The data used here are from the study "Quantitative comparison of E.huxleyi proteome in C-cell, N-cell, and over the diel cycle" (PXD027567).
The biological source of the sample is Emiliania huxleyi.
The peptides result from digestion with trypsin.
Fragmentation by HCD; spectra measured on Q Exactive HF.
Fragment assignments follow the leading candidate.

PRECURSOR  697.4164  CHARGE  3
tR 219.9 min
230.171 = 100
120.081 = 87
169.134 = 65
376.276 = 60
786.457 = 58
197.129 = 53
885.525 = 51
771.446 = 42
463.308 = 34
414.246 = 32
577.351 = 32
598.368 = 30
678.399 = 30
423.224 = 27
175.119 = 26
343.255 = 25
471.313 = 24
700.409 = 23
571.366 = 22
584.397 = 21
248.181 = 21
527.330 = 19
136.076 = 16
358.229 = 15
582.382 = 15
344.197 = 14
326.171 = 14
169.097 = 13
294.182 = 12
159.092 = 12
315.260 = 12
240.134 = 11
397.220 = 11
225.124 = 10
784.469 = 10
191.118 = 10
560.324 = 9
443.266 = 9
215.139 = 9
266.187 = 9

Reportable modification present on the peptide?
Yes, list a TMT 6/10/11-plex tag on the N-terminus and a TMT 6/10/11-plex tag on K15.

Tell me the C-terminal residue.
The residue is lysine (K).

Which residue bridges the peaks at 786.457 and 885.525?
Observed 99.068, residue mass 99.068, matched to valine (V).

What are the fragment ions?
376.276 -> y1; 463.308 -> y2; 577.351 -> y3; 678.399 -> y4; 358.229 -> b1; 471.313 -> b2; 584.397 -> b3; 786.457 -> b5; 885.525 -> b6; 560.324 -> y3-NH3; 344.197 -> int PVF; 443.266 -> int VPVF; 120.081 -> imm. F; 230.171 -> whole tag

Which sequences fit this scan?
1. (+229.16)-QLLSDVPVFAITNSK(+229.16) [confident]

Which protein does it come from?
Uncharacterized protein (EMIHUDRAFT_222979, R1DXH1), residues 50 to 64.